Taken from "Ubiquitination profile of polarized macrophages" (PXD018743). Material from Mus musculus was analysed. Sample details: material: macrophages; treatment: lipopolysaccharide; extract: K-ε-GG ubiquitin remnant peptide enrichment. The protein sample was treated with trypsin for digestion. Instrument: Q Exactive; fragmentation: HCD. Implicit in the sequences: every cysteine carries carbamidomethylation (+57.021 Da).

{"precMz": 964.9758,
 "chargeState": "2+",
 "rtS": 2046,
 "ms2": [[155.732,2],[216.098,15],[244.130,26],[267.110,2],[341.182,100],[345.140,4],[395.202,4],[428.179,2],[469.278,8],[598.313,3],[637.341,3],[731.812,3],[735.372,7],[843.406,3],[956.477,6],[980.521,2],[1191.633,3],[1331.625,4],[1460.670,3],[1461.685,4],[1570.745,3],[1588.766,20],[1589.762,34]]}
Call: SQETYETLK[GG]HEKPPQ [0.90]
PTMs: a diglycine remnant of ubiquitin on K9
Chemical formula: C83H129N23O30
Error: +4.9 ppm
Share of listed intensity explained: 95%
Bond coverage: 8 of 14
Protein: High affinity immunoglobulin epsilon receptor subunit gamma (Fcer1g, P20491)
Location: 72-86
Order not shown by the fragments: S1-Q2, T4-E6, T7-K9, P14-Q15
What each peak is: 216.10 b2 | 244.13 y2 | 267.11 int. HE | 341.18 y3 | 345.14 b3 | 395.20 int. HEK | 428.18 b4-H2O | 469.28 y4 | 598.31 y5 | 637.34 int. K[GG]HEK | 735.37 y6 | 843.41 b13 2+ | 1191.63 y9 | 1331.63 b10 | 1460.67 b11 | 1461.69 b11 M+1 | 1570.75 b12-H2O | 1588.77 b12 | 1589.76 b12 M+1